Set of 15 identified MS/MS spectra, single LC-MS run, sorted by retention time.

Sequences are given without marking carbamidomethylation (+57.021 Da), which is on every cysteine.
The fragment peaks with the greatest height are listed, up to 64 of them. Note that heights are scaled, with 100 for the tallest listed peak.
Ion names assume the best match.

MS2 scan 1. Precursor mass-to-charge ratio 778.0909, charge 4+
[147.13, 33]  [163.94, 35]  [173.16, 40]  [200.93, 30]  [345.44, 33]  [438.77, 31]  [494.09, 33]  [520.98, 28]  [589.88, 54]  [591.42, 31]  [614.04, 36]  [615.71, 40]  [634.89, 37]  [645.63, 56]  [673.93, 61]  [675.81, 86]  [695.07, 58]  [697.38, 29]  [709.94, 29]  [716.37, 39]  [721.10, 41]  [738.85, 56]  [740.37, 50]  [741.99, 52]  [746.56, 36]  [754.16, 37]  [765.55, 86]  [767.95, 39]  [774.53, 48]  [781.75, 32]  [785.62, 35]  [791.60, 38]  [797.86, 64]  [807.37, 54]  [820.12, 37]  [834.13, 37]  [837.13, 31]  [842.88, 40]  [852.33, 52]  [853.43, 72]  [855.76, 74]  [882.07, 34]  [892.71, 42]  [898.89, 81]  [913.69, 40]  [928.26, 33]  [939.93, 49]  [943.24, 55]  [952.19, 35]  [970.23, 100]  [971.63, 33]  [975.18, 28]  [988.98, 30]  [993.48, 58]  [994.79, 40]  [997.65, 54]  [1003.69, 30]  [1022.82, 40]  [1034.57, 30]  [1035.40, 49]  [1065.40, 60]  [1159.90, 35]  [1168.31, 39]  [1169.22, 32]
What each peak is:
147.13  y1
173.16  a2
200.93  b2
520.98  y8^2
898.89  y26^3
971.63  b21^2
1034.57  y20^2
First choice: LSSQESNHSAGGGGSCGGSSHQIHHEDYVK (0.90)
Modified residues: only the fixed ones | Intensity explained: 10%

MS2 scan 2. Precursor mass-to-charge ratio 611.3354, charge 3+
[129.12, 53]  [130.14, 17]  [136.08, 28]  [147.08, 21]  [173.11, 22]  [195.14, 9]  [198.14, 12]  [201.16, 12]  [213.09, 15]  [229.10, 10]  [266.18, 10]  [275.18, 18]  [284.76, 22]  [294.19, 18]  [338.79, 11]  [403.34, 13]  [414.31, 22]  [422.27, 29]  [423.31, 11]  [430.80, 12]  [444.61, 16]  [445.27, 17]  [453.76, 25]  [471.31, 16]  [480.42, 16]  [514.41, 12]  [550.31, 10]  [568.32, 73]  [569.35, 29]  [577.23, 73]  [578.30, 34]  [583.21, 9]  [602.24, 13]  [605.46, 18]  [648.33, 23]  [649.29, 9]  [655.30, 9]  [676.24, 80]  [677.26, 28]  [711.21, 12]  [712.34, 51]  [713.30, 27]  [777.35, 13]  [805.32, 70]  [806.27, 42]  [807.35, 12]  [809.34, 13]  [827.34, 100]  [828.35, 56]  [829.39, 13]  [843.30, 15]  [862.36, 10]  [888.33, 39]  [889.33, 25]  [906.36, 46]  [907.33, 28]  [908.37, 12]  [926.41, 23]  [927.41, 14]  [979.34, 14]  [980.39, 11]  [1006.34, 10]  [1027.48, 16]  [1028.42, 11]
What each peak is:
136.08  Imm-Y
147.08  y1
275.18  y2
284.76  y5^2
338.79  b6^2
403.34  b7^2
414.31  y8^2
444.61  b8-H2O^2
453.76  b8^2
471.31  y4
514.41  y10^2
550.31  y5-H2O
568.32  y5
569.35  y5 iso1
577.23  b5
578.30  b5 iso1
605.46  p-H2O^3
648.33  a6
655.30  y6
676.24  b6
677.26  b6 iso1
712.34  y7
713.30  y7 iso1
777.35  a7
805.32  b7
806.27  b7 iso1
827.34  y8
828.35  y8 iso1
843.30  b16^2
888.33  b8-H2O
889.33  b8-H2O iso1
906.36  b8
907.33  b8 iso1
926.41  y9
927.41  y9 iso1
1027.48  y10
1028.42  y10 iso1
First choice: RVGTYVETVDGSPPVKK (0.99)
Modified residues: none | Intensity explained: 74%

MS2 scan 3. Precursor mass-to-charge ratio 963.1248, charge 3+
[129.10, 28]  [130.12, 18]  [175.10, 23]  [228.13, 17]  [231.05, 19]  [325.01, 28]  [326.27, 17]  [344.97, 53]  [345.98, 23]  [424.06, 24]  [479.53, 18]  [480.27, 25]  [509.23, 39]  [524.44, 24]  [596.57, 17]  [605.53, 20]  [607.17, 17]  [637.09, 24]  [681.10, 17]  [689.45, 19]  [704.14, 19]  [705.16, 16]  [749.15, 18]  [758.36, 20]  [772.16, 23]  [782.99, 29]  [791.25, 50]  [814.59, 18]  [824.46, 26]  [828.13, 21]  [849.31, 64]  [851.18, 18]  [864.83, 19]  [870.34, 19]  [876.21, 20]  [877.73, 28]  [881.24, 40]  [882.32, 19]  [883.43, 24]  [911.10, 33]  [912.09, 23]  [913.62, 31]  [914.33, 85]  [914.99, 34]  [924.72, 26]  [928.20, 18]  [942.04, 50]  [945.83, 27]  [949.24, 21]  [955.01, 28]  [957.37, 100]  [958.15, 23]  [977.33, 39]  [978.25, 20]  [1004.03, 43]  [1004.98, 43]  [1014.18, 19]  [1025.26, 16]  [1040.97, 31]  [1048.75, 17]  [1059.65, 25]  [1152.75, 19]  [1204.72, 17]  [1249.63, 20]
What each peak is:
231.05  y2-NH3
325.01  b3-H2O
344.97  y3
480.27  b4
689.45  y13^2
704.14  y7
791.25  y8
849.31  y23^3
877.73  b15^2
881.24  b7
882.32  b7 iso1
914.33  b25^3
942.04  b16^2
957.37  p-H2O^3
1004.03  y19^2
1048.75  b18^2
1204.72  y22^2
1249.63  y12
First choice: DKVHCIQPCADSVKDETISSNSAPTK (0.90)
Modified residues: only the fixed ones | Intensity explained: 39%

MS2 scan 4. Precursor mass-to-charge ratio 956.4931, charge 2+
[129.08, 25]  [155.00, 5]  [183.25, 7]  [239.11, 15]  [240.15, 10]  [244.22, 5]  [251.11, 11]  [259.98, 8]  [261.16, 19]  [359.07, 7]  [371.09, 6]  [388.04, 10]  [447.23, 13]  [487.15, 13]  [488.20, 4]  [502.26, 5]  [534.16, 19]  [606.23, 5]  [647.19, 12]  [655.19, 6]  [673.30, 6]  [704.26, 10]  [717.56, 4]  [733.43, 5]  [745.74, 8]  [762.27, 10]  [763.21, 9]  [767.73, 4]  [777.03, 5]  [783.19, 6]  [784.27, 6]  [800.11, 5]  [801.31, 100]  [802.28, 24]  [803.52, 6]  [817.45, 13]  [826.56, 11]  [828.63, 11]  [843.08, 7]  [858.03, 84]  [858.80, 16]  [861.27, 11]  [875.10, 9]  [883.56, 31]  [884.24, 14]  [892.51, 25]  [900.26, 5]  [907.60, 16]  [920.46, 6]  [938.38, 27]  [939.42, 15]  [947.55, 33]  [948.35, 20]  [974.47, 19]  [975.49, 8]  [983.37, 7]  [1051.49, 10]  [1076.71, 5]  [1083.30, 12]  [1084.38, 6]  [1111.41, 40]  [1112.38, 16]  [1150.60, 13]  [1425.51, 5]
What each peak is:
129.08  y1-H2O
239.11  b2-H2O
261.16  y2
371.09  b3-NH3
388.04  b3
447.23  y4
487.15  b4
488.20  b4 iso1
534.16  y5
647.19  b5 or y6
704.26  y7
733.43  b13^2
762.27  b6
783.19  y8-H2O
801.31  y8
802.28  y8 iso1
826.56  b15^2
828.63  y15^2
861.27  b7
883.56  b16^2 or y16-H2O^2
892.51  y16^2
920.46  y9-H2O
938.38  y9
939.42  y9 iso1
947.55  p-H2O^2
974.47  b8
975.49  b8 iso1
1051.49  y10
1111.41  b9
1112.38  b9 iso1
1150.60  y11
1425.51  y13
First choice: KQMVCDVLHPGLSSVNK (0.99)
Modified residues: only the fixed ones | Intensity explained: 63%

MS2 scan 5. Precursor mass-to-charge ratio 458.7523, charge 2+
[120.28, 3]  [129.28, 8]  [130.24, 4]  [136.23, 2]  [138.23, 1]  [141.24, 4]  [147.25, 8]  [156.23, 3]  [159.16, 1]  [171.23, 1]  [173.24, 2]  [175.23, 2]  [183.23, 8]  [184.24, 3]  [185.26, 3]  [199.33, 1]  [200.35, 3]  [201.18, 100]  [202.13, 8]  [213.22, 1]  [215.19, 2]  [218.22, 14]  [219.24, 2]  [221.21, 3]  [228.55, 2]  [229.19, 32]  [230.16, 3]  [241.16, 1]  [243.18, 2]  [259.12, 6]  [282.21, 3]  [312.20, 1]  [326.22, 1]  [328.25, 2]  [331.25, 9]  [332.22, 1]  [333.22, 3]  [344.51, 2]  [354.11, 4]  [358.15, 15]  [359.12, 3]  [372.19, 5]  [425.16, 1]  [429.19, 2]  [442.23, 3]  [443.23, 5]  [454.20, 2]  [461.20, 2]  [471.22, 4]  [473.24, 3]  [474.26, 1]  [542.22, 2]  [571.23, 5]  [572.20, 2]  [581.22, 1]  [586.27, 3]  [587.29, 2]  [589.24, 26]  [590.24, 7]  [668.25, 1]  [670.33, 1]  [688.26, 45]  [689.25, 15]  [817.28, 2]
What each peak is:
147.25  y1
201.18  a2
218.22  y2
229.19  b2
331.25  y3
442.23  y4-H2O
443.23  y4-NH3
571.23  y5-H2O
572.20  y5-H2O iso1
586.27  b5
587.29  b5 iso1
589.24  y5
590.24  y5 iso1
688.26  y6
689.25  y6 iso1
First choice: DLVEEIAK (0.99)
Modified residues: none | Intensity explained: 66%

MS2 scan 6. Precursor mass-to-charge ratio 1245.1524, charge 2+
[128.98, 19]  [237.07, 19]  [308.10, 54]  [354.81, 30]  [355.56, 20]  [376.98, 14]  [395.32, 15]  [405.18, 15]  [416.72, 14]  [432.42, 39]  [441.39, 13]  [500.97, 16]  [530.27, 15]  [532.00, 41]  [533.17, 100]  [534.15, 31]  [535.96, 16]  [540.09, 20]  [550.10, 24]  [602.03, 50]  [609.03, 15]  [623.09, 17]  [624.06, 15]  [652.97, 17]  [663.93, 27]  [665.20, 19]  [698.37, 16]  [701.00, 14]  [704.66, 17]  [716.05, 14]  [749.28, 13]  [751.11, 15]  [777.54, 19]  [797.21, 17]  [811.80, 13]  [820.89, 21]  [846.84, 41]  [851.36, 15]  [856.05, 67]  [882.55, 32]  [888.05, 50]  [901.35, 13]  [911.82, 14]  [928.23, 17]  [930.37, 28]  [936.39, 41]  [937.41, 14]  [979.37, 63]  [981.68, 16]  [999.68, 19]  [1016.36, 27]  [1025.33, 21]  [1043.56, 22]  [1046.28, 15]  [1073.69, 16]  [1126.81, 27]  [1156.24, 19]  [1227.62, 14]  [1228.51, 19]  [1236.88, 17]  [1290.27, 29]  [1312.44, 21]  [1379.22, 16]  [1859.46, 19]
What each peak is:
128.98  y1-H2O
237.07  b2
308.10  b3
405.18  b4
500.97  y4
533.17  b5
534.15  b5 iso1
930.37  y17^2
979.37  y18^2
1236.88  p-NH3^2
First choice: HVAPQPPPLQPQPQLSAMAEQPK (0.90)
Modified residues: none | Intensity explained: 23%

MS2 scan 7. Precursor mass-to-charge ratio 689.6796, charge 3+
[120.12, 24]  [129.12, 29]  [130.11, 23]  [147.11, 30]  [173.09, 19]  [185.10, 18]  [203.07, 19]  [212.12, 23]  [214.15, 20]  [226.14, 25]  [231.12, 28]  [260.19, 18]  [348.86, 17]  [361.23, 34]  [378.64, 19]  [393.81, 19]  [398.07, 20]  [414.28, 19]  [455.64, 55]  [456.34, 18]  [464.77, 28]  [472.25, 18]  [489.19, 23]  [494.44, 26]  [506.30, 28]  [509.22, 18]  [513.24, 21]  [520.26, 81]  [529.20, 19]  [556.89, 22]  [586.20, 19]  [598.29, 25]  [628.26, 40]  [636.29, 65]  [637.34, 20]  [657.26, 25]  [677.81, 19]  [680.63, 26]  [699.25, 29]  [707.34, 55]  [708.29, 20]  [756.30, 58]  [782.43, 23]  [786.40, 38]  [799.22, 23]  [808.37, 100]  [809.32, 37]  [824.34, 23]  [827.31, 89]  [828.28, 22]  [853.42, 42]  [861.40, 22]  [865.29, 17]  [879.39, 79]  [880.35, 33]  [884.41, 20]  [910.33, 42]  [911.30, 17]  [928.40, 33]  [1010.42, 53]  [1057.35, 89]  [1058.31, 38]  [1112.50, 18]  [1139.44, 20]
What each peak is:
120.12  Imm-F
147.11  y1
260.19  y2
361.23  y3
378.64  b7^2
414.28  b8^2
455.64  b9-H2O^2
464.77  b9^2
489.19  y4
513.24  b4
520.26  b10-H2O^2
529.20  b10^2
628.26  b5
636.29  y5
637.34  y5 iso1
680.63  b13^2
699.25  b6
707.34  y6
708.29  y6 iso1
756.30  b7
808.37  y7
809.32  y7 iso1
827.31  b8
828.28  b8 iso1
861.40  y8-H2O
879.39  y8
880.35  y8 iso1
910.33  b9-H2O
911.30  b9-H2O iso1
928.40  b9
1010.42  y9
1057.35  b10
1058.31  b10 iso1
1139.44  y10
First choice: NRLEDAGATEMATAFQTLK (0.99)
Modified residues: none | Intensity explained: 67%

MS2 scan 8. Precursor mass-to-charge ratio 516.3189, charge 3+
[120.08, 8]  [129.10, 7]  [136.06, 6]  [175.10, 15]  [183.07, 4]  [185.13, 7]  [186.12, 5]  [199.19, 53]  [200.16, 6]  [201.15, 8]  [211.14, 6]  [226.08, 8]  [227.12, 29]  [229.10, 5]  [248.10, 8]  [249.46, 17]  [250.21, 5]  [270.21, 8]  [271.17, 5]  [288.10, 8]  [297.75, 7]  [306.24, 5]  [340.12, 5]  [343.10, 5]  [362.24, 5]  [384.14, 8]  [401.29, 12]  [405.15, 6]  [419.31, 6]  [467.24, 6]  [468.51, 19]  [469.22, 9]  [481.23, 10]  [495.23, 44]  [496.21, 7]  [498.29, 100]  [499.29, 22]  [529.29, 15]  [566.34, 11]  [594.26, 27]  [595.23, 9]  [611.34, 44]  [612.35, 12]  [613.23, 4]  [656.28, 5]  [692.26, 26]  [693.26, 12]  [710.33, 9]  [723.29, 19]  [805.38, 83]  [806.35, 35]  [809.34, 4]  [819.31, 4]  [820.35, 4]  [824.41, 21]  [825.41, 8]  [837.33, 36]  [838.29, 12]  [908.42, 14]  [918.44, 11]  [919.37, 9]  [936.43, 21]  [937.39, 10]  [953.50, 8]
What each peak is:
129.10  a1
175.10  y1
201.15  y3^2
248.10  b4^2
270.21  b2 or y2-H2O
288.10  y2
297.75  b5^2
306.24  y5^2
362.24  b6^2
384.14  y3-NH3
401.29  y3
419.31  b7^2
467.24  a4
481.23  y4-NH3
495.23  b4
496.21  b4 iso1
498.29  y4
499.29  y4 iso1
566.34  a5
594.26  b5
595.23  b5 iso1
611.34  y5
612.35  y5 iso1
710.33  y6
723.29  b6
820.35  b7-NH3
824.41  y7
825.41  y7 iso1
837.33  b7
838.29  b7 iso1
918.44  b8-H2O
936.43  b8
937.39  b8 iso1
953.50  y8
First choice: RLPQVENVLPLLR (0.99)
Modified residues: none | Intensity explained: 57%

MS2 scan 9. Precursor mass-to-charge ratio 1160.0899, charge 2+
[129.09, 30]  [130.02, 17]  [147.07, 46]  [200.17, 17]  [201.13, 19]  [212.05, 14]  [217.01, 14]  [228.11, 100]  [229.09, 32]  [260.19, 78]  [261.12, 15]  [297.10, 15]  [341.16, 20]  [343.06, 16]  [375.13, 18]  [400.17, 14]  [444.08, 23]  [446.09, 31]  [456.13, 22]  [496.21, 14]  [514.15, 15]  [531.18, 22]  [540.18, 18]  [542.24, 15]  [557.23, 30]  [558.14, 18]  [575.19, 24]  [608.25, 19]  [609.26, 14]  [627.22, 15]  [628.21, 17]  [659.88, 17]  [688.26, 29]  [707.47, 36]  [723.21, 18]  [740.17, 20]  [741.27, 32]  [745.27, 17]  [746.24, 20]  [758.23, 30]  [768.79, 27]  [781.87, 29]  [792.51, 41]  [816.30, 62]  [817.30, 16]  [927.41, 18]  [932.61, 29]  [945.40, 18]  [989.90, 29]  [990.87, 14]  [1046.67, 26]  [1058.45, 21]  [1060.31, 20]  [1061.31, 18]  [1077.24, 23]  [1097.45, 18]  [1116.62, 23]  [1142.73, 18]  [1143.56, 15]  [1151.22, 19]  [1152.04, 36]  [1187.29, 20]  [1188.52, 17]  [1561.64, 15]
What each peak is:
129.09  y1-H2O
147.07  y1
200.17  a2
228.11  b2
260.19  y2
341.16  b3
375.13  y3
446.09  y4
456.13  b4
540.18  b5-NH3
557.23  b5
575.19  y5
627.22  b6-NH3
688.26  y6
740.17  b7-H2O
741.27  b7-NH3
758.23  b7
816.30  y7
817.30  y7 iso1
927.41  y8-H2O
932.61  y16^2
945.40  y8
989.90  y17^2
1046.67  y18^2
1058.45  y9
1151.22  p-H2O^2
1152.04  p-NH3^2
1561.64  y13
First choice: LNLDTSNPNYELEKLEADIK (0.99)
Modified residues: none | Intensity explained: 55%

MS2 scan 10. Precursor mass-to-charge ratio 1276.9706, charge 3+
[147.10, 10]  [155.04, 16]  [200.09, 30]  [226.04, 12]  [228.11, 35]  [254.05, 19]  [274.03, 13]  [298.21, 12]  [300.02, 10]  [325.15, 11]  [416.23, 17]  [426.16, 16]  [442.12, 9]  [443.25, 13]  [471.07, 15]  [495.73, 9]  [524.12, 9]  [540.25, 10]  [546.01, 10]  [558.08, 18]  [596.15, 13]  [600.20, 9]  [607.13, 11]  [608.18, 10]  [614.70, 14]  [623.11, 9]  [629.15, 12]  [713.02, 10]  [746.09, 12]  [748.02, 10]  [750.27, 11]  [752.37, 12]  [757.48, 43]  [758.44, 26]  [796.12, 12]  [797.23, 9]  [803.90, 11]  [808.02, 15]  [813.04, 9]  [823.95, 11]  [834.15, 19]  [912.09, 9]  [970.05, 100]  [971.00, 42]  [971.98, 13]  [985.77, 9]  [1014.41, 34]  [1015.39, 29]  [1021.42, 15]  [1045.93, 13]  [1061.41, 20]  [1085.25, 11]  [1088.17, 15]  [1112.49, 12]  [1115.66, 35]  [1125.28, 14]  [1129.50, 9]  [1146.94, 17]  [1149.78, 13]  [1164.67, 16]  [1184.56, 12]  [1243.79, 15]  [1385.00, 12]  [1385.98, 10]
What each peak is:
147.10  y1
200.09  a2
228.11  b2
325.15  b4-NH3
416.23  y3
471.07  b5
540.25  b6-H2O
558.08  b6
757.48  y14^2
970.05  y19^2
1014.41  y9
1061.41  b11
1085.25  y21^2
1115.66  y10
1385.00  y28^2
First choice: NLGGESSSTLDPSSGLASMVPGVATPGMLTPTGDLDLRK (0.90)
Modified residues: none | Intensity explained: 38%

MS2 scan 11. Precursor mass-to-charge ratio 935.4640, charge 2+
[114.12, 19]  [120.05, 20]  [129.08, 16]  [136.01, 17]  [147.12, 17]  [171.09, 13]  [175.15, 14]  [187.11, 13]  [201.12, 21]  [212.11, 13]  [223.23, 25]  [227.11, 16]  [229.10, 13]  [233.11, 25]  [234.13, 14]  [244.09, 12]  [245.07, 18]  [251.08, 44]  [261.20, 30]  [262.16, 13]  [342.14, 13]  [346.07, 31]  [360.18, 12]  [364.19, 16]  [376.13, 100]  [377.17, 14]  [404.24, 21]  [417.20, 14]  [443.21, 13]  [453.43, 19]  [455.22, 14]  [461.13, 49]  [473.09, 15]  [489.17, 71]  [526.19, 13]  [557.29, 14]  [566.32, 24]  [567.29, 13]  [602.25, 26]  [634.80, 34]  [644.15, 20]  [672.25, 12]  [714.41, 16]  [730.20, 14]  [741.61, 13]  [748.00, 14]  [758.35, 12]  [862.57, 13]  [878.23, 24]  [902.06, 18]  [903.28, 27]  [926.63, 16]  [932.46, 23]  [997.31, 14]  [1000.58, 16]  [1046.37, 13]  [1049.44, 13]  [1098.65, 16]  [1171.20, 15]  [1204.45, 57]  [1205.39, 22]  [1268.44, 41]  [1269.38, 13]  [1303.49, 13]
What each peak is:
120.05  Imm-F
136.01  Imm-Y
175.15  y1
233.11  a2
261.20  b2
376.13  b3
377.17  b3 iso1
417.20  y3-H2O
461.13  a4
489.17  b4
602.25  b5
634.80  y10^2
748.00  y12^2
926.63  p-H2O^2
1268.44  y10
1269.38  y10 iso1
First choice: LFDIIPGLDYCQIM[+15.9949]R (0.95)
Modified residues: oxidation on M14 | Intensity explained: 37%

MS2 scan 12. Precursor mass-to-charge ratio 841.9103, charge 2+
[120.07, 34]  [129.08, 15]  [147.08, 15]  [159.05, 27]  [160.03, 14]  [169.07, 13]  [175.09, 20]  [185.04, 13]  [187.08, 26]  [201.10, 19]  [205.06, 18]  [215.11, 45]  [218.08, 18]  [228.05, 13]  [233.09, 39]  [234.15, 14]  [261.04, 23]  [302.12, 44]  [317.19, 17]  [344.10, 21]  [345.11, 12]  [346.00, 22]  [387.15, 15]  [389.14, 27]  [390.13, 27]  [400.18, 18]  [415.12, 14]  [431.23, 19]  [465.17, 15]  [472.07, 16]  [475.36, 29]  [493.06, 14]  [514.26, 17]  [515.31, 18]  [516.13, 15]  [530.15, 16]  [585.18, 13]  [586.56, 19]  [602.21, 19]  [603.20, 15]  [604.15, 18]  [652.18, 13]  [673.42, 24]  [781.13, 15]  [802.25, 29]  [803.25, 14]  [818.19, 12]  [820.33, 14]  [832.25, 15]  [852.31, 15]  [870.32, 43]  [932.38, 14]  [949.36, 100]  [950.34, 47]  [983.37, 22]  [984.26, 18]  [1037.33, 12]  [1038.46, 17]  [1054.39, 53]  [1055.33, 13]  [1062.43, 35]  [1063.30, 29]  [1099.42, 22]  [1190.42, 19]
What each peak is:
120.07  Imm-F
129.08  y1-H2O
147.08  y1
201.10  y2-NH3
205.06  a2
215.11  b2-H2O
218.08  y2
233.09  b2
317.19  y3
346.00  b3-H2O
431.23  y4
465.17  a4
475.36  y8^2
493.06  b4
604.15  b5-NH3
673.42  y6
802.25  y7
803.25  y7 iso1
932.38  y8-NH3
949.36  y8
950.34  y8 iso1
1062.43  y9
1063.30  y9 iso1
1190.42  y10
First choice: MTMEQIFEELNVAK (0.99)
Modified residues: none | Intensity explained: 46%

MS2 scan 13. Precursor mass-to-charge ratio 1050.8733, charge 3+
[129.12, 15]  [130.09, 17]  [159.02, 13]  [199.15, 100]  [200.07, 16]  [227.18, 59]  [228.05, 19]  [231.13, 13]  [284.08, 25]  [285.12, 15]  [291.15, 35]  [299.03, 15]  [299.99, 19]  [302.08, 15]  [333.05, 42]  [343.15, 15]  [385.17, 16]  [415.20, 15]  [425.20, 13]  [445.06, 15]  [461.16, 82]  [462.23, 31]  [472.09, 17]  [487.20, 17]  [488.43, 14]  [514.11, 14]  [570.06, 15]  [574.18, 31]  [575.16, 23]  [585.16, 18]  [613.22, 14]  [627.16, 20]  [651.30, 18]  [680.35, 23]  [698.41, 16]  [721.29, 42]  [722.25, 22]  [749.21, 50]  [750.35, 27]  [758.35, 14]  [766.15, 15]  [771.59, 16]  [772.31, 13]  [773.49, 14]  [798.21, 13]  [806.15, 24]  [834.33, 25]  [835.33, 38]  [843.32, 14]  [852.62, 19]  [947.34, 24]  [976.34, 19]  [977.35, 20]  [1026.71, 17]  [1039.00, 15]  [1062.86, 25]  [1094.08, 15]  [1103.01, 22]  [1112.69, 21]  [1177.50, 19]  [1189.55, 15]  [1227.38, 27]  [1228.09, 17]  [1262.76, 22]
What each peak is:
199.15  a2
227.18  b2
231.13  y5^2
284.08  b3
291.15  y3
385.17  a4
461.16  y5
462.23  y5 iso1
574.18  y6
627.16  b6
698.41  b7
721.29  y7
722.25  y7 iso1
834.33  y8
947.34  y9
1103.01  y20-H2O^2 or b20^2
1227.38  y22^2
1262.76  y23^2
First choice: LLGEDVATEVADKFDLEENDLLFLGIGSK (0.90)
Modified residues: none | Intensity explained: 42%

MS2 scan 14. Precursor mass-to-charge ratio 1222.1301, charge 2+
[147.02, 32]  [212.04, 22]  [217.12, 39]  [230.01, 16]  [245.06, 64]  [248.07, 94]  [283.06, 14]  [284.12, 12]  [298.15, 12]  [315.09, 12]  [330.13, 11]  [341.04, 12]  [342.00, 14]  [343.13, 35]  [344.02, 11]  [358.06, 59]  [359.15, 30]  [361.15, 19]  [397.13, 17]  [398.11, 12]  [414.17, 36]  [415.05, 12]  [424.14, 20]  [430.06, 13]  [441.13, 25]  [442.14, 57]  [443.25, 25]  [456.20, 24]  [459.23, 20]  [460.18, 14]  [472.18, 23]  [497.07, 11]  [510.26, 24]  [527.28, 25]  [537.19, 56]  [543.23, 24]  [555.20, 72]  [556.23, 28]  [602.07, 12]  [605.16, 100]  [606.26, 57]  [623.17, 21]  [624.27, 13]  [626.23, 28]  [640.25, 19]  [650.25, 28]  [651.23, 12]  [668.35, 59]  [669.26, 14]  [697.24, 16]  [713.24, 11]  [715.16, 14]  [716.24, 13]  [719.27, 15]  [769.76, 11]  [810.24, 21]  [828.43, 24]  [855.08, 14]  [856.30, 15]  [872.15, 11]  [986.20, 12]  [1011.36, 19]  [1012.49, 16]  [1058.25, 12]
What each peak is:
147.02  y1
212.04  b3-H2O
230.01  b3
248.07  y2
315.09  a4
343.13  b4
361.15  y3
414.17  a5
424.14  b5-H2O
442.14  b5
527.28  a6
537.19  b6-H2O
555.20  b6
556.23  b6 iso1
605.16  y5
668.35  b7
669.26  b7 iso1
719.27  y6
828.43  b8
First choice: GTALVLICPQDGVESIANPFITQ (0.99)
Modified residues: only the fixed ones | Intensity explained: 45%

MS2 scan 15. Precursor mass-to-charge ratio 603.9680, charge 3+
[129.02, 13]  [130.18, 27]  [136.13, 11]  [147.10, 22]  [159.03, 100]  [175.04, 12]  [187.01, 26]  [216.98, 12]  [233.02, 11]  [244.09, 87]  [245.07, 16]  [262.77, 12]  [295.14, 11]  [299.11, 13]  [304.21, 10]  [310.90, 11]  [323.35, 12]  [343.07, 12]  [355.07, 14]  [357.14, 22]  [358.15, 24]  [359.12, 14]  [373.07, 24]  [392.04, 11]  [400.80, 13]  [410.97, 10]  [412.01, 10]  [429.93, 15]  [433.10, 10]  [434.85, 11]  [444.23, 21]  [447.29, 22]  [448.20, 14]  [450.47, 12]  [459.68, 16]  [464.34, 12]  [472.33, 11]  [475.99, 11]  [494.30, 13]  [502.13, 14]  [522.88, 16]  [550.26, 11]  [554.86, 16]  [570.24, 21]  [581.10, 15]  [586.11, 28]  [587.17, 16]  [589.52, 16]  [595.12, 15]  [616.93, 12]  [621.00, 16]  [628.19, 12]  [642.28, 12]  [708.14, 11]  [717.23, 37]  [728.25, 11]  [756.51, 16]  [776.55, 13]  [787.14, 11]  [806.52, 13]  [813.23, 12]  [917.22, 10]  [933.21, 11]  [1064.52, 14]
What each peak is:
129.02  y1-H2O
147.10  y1
159.03  Imm-W
187.01  b2
244.09  y2
343.07  y3
355.07  b3-H2O
373.07  b3
502.13  b4
570.24  y5
621.00  b10^2
717.23  y6
728.25  b6-H2O
1064.52  y9
First choice: DAWELMLSM[+15.9949]FLNVPK (0.98)
Modified residues: oxidation on M9 | Intensity explained: 37%

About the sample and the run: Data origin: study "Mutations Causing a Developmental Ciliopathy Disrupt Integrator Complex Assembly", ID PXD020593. The study covers Drosophila melanogaster and Homo sapiens. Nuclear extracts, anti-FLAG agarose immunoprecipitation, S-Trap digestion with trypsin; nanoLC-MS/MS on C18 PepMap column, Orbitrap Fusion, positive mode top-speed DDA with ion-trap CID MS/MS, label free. Sample details: strain: S2. Digestion was done with trypsin. Note that the instrument was Orbitrap Fusion. Expect fragment mass errors of up to 0.5 m/z.